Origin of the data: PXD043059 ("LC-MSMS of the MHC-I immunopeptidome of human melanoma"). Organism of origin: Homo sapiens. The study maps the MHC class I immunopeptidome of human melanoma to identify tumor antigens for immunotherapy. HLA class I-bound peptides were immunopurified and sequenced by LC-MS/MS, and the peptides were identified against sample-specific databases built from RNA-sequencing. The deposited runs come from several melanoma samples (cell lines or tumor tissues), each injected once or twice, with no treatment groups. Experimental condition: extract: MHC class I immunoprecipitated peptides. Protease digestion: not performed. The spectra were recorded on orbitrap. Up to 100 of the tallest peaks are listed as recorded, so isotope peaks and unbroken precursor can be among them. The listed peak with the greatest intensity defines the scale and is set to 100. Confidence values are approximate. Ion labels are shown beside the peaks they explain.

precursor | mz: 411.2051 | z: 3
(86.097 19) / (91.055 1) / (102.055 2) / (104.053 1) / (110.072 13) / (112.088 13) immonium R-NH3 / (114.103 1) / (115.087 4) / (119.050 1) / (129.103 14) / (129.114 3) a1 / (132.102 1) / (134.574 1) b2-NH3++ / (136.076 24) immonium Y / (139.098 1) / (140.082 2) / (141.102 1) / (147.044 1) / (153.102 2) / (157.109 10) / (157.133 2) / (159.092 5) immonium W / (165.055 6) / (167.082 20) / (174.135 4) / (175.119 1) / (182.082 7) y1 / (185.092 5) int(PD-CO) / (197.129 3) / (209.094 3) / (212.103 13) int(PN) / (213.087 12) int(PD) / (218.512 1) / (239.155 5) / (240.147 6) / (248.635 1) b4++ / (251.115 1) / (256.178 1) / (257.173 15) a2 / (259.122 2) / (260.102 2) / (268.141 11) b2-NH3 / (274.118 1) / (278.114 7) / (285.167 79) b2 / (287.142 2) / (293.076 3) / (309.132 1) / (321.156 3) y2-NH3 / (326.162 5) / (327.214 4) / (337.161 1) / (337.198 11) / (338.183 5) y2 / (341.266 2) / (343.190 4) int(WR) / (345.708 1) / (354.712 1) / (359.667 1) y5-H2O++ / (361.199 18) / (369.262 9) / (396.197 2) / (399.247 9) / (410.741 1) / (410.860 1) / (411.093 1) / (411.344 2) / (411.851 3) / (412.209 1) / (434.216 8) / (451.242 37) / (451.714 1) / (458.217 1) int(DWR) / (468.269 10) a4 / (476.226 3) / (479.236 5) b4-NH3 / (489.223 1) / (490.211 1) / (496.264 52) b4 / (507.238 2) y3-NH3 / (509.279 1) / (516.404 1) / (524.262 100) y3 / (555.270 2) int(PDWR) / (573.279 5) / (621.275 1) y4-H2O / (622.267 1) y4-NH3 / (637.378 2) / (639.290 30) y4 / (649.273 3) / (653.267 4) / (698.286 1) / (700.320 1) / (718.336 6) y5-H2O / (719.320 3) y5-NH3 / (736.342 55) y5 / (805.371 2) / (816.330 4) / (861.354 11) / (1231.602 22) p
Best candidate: RQPNPDWRY
Match confidence: 99%
PTMs: none; Formula: C55H78N18O15; Monoisotopic mass: 1230.5894 Da; Matched intensity: 62%; Residues whose order the peaks leave open: R1-Q2, P3-N4